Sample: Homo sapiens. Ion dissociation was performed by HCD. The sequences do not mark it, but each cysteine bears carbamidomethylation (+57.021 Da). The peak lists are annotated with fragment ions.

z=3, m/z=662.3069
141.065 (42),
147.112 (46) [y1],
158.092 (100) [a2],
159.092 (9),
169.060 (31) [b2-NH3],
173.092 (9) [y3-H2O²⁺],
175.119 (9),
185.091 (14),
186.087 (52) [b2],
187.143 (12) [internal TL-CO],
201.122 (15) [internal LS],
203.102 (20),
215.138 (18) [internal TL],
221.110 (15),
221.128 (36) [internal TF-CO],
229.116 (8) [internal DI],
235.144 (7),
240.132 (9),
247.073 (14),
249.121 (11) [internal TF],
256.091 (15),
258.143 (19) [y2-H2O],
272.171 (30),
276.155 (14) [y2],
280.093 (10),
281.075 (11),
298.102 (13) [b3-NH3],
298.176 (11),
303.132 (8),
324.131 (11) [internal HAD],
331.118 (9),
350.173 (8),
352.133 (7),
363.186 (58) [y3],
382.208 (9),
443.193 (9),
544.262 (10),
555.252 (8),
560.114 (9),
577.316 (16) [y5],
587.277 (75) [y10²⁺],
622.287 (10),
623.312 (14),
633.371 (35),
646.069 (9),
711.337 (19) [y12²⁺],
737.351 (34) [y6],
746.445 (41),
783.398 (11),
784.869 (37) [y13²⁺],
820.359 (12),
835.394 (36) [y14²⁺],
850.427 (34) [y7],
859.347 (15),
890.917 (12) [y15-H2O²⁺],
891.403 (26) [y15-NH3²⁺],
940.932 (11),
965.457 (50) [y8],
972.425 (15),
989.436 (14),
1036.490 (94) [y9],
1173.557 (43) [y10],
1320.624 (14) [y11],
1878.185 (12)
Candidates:
1. NAETFTFHADICTLSEK isolated at M+1 (strong)
Elemental formula: C86H130N22O30S; Share of listed intensity explained: 66%; Protein match: Albumin (ALB, P02768); Location: 527-543; Protein's organism: Homo sapiens; Precursor neutral mass: 1983.899 Da (M+1 peak); Order not shown by the fragments: N1-A2, T13-L14